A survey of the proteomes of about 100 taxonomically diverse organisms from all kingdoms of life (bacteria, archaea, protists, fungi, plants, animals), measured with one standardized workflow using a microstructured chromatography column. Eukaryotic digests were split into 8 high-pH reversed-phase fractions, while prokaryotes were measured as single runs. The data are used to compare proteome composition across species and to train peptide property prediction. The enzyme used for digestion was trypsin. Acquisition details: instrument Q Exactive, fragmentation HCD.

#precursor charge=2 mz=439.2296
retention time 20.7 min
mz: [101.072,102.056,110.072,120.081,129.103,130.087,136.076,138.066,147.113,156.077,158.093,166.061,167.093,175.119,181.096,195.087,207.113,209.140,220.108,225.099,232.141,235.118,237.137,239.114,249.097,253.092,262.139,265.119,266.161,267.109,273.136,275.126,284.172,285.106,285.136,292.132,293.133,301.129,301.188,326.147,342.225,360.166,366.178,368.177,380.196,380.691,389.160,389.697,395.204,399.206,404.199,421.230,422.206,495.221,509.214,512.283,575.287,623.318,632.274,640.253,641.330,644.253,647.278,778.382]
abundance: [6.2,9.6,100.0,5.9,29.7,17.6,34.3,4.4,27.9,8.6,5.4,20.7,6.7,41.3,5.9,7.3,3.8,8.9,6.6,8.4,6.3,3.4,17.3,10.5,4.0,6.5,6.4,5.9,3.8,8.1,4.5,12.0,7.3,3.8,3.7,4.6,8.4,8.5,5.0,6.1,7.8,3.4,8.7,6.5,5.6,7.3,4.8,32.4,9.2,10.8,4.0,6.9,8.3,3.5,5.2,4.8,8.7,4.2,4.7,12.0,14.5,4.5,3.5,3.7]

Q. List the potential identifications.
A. VHEIHDK
How sure: 99%
Close rivals: none

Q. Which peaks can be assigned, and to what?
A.
102.056  E immonium
110.072  H immonium
129.103  y1-18
130.087  y1-17
147.113  y1
209.140  a2
237.137  b2
262.139  y2
366.178  b3
380.196  int. HEI
380.691  y6-18^2
389.697  y6^2
399.206  y3
495.221  int. EIHD
512.283  y4
623.318  y5-18
641.330  y5
778.382  y6

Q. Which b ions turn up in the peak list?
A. b2 and b3.

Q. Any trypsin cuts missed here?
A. Missed sites: 0.

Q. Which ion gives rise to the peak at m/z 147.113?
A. The peak at m/z 147.113 is assigned to y1, which represents the last residue (K), charge 1+.